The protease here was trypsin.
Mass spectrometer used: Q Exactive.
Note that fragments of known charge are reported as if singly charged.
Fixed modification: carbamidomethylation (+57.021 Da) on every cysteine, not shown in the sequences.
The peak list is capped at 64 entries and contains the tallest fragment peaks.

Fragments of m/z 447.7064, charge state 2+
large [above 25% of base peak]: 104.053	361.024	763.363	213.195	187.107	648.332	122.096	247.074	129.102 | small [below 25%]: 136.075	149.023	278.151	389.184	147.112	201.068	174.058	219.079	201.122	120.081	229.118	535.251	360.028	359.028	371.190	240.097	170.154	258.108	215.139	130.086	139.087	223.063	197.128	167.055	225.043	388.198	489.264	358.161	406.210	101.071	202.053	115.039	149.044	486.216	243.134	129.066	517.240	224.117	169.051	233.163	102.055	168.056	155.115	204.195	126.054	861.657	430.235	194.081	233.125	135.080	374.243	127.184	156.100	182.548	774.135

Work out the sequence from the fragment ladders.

Precursor at m/z 447.7064 and 2+, hence neutral mass 893.398 Da.

We read the y series from the C-terminus, starting from water plus a proton (19.018):
y1 147.112: +128.094 = K
y2 278.151: +131.039 = M
y3 406.210: +128.059 = Q
y4 535.251: +129.041 = E
y5 648.332: +113.081 = L/I
y6 763.363: +115.031 = D
Between the last y ion and the whole peptide (MH+): 131.04 = M

The peptide that matches is MDLEQMK, with a calculated mass of 893.399 Da. Note that the steps do not separate L from I.

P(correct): 0.99
Peak assignments:
Imm-M 104.053
y_6 763.363
y_5 648.332
b_2 247.074
y_1-H2O 129.102
y_2 278.151
y_3-NH3 389.184
y_1 147.112
a_2 219.079
y_4 535.251
internal LEQ 371.190
y_1-NH3 130.086
y_3-H2O 388.198
internal DLE 358.161
y_3 406.210
Imm-Q 101.071
internal DLEQ 486.216
y_4-H2O 517.240
Imm-E 102.055